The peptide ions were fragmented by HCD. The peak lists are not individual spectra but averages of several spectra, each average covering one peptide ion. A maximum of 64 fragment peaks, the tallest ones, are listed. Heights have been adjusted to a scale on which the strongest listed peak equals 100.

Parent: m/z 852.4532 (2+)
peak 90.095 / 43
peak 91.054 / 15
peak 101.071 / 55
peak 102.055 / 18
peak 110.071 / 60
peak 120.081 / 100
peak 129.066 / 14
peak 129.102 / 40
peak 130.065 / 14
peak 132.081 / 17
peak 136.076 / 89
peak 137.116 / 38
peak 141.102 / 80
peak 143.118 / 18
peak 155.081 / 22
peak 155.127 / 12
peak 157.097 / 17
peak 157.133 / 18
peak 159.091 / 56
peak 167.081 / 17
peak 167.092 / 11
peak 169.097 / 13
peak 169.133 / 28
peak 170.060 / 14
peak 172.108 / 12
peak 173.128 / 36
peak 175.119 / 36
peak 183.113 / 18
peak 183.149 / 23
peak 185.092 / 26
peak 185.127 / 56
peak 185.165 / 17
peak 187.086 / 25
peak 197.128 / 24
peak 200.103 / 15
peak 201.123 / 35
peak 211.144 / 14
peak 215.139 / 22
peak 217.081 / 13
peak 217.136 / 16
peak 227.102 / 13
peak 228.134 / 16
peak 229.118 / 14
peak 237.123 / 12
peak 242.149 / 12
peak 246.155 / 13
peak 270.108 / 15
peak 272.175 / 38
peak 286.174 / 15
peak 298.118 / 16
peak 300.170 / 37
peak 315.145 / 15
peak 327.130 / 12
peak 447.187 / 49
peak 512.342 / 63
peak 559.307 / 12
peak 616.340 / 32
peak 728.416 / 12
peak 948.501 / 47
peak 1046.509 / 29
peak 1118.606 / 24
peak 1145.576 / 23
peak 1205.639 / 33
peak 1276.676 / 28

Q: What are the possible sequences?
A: LWQASGLGYTDLITR[+10.0083] [99%]

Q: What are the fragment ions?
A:
  101.071 immonium Q
  136.076 immonium Y
  159.091 immonium W
  185.127 y1
  228.134 internal GLG
  272.175 a2
  286.174 y2
  300.170 b2
  512.342 y4
  728.416 y6
  948.501 y8
  1118.606 y10
  1205.639 y11
  1276.676 y12

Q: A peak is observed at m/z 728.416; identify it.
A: m/z 728.416 is assigned as y6, that is, the last 6 residues (TDLITR), charge 1+.

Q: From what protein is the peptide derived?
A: D-alanine--D-alanine ligase A (ddlA, P0A6J8), residues 331 to 345.

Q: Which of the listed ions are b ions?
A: b2.

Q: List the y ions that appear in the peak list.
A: y1, y2, y4, y6, y8, y10, y11 and y12.